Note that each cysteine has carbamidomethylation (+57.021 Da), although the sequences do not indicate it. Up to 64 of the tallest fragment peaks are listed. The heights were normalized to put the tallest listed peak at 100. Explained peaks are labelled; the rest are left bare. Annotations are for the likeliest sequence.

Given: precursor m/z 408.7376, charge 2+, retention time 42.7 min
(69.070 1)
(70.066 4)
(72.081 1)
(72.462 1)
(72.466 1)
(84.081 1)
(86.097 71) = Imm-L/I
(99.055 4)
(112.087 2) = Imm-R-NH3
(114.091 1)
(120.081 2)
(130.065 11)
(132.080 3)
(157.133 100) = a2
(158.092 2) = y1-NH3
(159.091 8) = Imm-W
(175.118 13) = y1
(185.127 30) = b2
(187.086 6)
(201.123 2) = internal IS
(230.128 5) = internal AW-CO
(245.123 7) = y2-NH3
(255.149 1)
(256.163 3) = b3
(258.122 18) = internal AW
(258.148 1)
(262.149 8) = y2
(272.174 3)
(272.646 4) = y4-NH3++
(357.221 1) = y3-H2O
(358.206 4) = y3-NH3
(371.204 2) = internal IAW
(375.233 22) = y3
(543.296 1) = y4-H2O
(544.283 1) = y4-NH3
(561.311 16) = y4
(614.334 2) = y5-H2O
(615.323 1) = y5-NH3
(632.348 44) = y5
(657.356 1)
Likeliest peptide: AIAWISR (high)
Matched intensity: 90%
Backbone bonds with an ion: 5 of 6
Protein match: Lipoprotein (NITMOv2_3791, A0A0K2GGW7)
Location: 49-55
Residues whose order the peaks leave open: A1-I2

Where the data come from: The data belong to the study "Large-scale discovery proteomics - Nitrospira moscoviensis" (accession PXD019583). Biological source: Nitrospira moscoviensis. The peptides come from proteins digested with trypsin. The mass spectrometer was Q Exactive.